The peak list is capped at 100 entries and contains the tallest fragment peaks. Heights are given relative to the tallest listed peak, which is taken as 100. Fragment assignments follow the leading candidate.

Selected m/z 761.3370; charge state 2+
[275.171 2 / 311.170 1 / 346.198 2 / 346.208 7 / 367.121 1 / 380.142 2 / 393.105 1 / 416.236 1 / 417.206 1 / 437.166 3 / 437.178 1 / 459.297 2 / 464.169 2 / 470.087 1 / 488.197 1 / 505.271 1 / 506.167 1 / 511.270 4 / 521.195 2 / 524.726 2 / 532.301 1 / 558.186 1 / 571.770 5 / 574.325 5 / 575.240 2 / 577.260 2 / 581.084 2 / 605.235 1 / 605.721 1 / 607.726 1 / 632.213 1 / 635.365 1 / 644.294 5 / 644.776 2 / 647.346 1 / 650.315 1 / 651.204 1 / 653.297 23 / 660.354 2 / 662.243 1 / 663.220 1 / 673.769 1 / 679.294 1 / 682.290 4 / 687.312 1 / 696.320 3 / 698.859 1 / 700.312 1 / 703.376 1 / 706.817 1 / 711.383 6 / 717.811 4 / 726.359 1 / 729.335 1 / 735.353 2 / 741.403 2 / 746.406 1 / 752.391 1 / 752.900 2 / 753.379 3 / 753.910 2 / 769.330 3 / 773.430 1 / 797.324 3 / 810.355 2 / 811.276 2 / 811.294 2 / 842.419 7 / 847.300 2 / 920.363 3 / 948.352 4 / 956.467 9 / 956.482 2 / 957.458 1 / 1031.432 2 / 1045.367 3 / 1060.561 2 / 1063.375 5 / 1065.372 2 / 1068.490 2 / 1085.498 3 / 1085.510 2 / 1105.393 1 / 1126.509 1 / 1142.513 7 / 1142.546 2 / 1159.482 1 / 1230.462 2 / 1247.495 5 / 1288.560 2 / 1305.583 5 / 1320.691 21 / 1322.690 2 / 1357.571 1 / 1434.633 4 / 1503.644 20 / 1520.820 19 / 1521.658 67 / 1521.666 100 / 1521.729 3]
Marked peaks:
1521.666 → precursor
653.297 → y(11)²⁺
956.467 → y(8)
346.208 → y(3)
842.419 → y(7)
1142.513 → y(10)
711.383 → y(6)
644.294 → y(11)-H2O²⁺
1305.583 → y(11)
1063.375 → b(9)
1247.495 → b(11)
571.770 → y(10)²⁺
574.325 → y(5)
1434.633 → y(12)
948.352 → b(8)
717.811 → y(12)²⁺
437.166 → b(4)
1045.367 → b(9)-H2O
275.171 → y(2)
644.776 → y(11)-NH3²⁺
1068.490 → y(9)-NH3
380.142 → b(3)
459.297 → y(4)
1085.510 → y(9)
811.294 → b(7)
1230.462 → b(11)-NH3
1288.560 → y(11)-NH3
663.220 → b(6)-NH3
662.243 → b(6)-H2O
1357.571 → b(12)-H2O
Sequence: SEYGENMHDIAQK
How sure: near certain, 99%
Other candidates: n/a
Monoisotopic mass: 1520.6566 Da
Explained intensity: 48%
Backbone bonds with an ion: 11 of 12
From protein: LysM peptidoglycan-binding domain-containing protein (D1632_07325, A0A3M7LBL0)
Protein positions: 304-316
Observed mass: 1520.659 Da
Residues whose order the peaks leave open: Q12-K13

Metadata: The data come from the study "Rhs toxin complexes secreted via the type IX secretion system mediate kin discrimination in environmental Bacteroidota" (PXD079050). Sample from Chryseobacterium nematophagum. Sample details: material: culture supernatant (secreted proteins); genotype: wild type; time: overnight culture; extract: TCA precipitation. Peptides were generated by digestion with trypsin. Source instrument: timsTOF HT.